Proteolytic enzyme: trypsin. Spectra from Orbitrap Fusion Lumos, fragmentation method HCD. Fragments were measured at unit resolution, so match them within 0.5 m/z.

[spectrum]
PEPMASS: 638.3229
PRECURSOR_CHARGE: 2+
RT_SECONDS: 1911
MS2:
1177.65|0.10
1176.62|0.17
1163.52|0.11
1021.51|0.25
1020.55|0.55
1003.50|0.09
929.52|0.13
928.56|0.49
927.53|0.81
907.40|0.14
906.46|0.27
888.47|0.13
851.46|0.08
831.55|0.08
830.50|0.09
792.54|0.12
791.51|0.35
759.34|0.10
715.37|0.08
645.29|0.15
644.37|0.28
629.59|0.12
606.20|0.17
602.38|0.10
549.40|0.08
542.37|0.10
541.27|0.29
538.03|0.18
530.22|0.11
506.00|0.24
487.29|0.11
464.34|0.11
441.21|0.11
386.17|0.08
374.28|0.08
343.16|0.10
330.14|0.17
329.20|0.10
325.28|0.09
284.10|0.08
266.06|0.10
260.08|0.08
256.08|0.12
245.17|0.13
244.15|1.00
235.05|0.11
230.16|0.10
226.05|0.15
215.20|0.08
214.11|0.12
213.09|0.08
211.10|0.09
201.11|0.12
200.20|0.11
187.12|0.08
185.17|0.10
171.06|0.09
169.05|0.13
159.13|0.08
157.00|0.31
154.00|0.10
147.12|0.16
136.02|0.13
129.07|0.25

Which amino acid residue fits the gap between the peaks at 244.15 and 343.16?
For a gap of 99.01, the match is valine (V), with residue mass 99.07.

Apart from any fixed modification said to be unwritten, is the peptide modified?
No, none.

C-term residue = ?
It is lysine (K).

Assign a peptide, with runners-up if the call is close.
{"VGVNDFCPTVPK": 0.99}

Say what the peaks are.
129.07 is a2 or y1-H2O | 147.12 is y1 | 157.00 is b2 | 244.15 is y2 | 256.08 is b3 | 325.28 is y3-H2O | 343.16 is y3 | 541.27 is y5 | 542.37 is y5 13C | 629.59 is parent-H2O^2+ | 644.37 is y6 | 645.29 is y6 13C | 791.51 is y7 | 792.54 is y7 13C | 888.47 is y8-H2O | 906.46 is y8 | 907.40 is y8 13C | 1003.50 is y9-NH3 | 1020.55 is y9 | 1021.51 is y9 13C | 1176.62 is y11 | 1177.65 is y11 13C